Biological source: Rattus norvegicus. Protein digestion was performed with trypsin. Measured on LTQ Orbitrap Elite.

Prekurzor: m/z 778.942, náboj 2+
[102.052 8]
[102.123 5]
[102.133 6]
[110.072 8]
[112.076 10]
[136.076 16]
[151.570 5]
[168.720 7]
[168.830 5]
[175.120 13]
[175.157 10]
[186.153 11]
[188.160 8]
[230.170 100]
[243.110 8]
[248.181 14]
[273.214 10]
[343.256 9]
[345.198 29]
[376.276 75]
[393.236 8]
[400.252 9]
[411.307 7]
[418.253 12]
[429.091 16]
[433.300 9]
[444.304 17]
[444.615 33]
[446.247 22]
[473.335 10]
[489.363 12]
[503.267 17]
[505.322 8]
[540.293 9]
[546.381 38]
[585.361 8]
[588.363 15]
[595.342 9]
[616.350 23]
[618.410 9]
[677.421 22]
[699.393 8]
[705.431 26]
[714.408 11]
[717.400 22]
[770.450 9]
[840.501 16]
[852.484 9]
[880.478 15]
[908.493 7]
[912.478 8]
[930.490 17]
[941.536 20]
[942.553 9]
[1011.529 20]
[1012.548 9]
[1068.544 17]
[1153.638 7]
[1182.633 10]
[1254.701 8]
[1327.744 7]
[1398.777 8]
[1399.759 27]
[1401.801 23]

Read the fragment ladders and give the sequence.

Precursor (2+) at m/z 778.942: neutral mass 1555.869 Da.

y-ion ladder, read starting at the C-terminus, from H2O plus a proton (19.018):
y1 376.276: +357.258 = K(+229.16)
y2 489.363: +113.087 = L/I
y3 546.381: +57.018 = G
y4 677.421: +131.040 = M
y5 840.501: +163.080 = Y
y6 941.536: +101.035 = T
Mass difference, last y ion to MH+: 615.34 = an unread stretch

b ions read from the N-terminal end; the starting point is a proton (1.007):
b1 345.198: +344.191 = D with the terminal +229.16
b2 446.247: +101.049 = T
b3 503.267: +57.020 = G
b4 616.350: +113.083 = L/I
b5 717.400: +101.050 = T
b6 880.478: +163.078 = Y
b8 1068.544: +188.066 = a gap that could be G + M, or S + T
Whole peptide (MH+, less water) minus the last b ion: 470.32 = a gap that could be K(+229.16) + L/I

We match the spectrum to (tmt)-DTGITYMGIK(tmt), calculated mass 1555.869 Da. The ladders do not distinguish L from I.

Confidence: 99%
Fragment ions:
Y immonium	136.076
intact tag	230.170
b1	345.198
y1	376.276
a2	418.253
b2	446.247
y2	489.363
b3	503.267
y3	546.381
b4	616.350
y4	677.421
b5-H2O	699.393
b5	717.400
y5	840.501
b6	880.478
y6	941.536
b8	1068.544